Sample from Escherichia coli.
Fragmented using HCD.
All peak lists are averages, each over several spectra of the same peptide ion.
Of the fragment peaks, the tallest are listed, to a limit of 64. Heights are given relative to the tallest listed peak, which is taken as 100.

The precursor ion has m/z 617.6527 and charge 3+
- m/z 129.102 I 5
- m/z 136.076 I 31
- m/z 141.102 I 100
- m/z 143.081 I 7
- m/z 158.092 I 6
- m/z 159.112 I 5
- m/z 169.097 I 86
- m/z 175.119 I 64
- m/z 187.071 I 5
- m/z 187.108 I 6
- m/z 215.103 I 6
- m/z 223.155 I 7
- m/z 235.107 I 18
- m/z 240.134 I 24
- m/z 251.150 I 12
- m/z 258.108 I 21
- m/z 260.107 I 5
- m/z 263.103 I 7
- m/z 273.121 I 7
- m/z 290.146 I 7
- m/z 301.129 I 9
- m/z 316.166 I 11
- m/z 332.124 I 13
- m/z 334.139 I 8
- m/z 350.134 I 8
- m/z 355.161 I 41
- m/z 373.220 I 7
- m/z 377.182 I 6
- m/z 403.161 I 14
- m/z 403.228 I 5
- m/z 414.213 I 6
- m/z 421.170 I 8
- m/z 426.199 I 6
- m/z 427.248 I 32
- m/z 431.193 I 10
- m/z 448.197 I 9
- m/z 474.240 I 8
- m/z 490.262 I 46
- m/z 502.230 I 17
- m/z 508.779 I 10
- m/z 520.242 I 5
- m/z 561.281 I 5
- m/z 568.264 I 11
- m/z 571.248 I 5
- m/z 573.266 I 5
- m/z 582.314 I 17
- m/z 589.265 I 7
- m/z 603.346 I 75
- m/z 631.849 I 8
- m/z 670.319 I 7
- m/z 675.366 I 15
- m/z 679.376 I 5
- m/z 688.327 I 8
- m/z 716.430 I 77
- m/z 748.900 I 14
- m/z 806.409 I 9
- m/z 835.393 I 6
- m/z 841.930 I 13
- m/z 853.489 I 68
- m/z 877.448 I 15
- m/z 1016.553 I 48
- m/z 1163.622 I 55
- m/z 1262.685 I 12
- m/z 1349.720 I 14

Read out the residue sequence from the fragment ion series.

Precursor at m/z 617.6527 and 3+, hence neutral mass 1849.936 Da.

Take water plus a proton (19.018) as the start and read the y series from the C-terminus:
y1 175.119: +156.101 = R
y2 290.146: +115.027 = D
y3 403.228: +113.082 = L/I
y4 490.262: +87.034 = S
y5 603.346: +113.084 = L/I
y6 716.430: +113.084 = L/I
y7 853.489: +137.059 = H
y8 1016.553: +163.064 = Y
y9 1163.622: +147.069 = F
y10 1262.685: +99.063 = V
y11 1349.720: +87.035 = S
Remainder from the last y ion to MH+: 501.22 = an unread stretch

Take a proton (1.007) as the start and read the b series from the N-terminus:
b2 169.097: +168.090 = a gap consistent with A + P
b3 240.134: +71.037 = A
b4 355.161: +115.027 = D
b5 502.230: +147.069 = F
b6 589.265: +87.035 = S
b7 688.327: +99.062 = V
b8 835.393: +147.066 = F

Sequence with mass gaps: (168.090 Da)ADFSVFYHLLSLDR. Mass does not tell L from I, so L stands for either.

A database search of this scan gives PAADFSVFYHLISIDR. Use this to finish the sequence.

PA accounts for the 168.090 gap (calc. 168.090).
The peptide's calculated mass is 1849.936 Da.

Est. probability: 99%
Peak assignments: 175.119: y1 | 290.146: y2 | 403.228: y3 | 490.262: y4 | 603.346: y5 | 716.430: y6 | 853.489: y7 | 427.248: y7++ | 1016.553: y8 | 508.779: y8++ | 1163.622: y9 | 582.314: y9++ | 1262.685: y10 | 631.849: y10++ | 1349.720: y11 | 675.366: y11++ | 748.900: y12++ | 806.409: y13++ | 841.930: y14++ | 877.448: y15++ | 169.097: b2 | 240.134: b3 | 355.161: b4 | 502.230: b5 | 589.265: b6 | 688.327: b7 | 835.393: b8 | 568.264: b10++ | 158.092: y1-NH3 | 273.121: y2-NH3 | 571.248: b6-H2O | 670.319: b7-H2O | 141.102: a2 | 474.240: a5 | 143.081: internal-AA | 159.112: internal-SV-CO | 187.071: internal-AD | 187.108: internal-SV | 223.155: internal-HL-CO | 235.107: internal-FS | 251.150: internal-HL | 258.108: internal-AAD | 263.103: internal-DF | 301.129: internal-YH | 332.124: internal-DFS-H2O | 334.139: internal-ADF | 350.134: internal-DFS | 414.213: internal-YHL | 421.170: internal-ADFS | 448.197: internal-FYH | 561.281: internal-FYHL | 136.076: Y immonium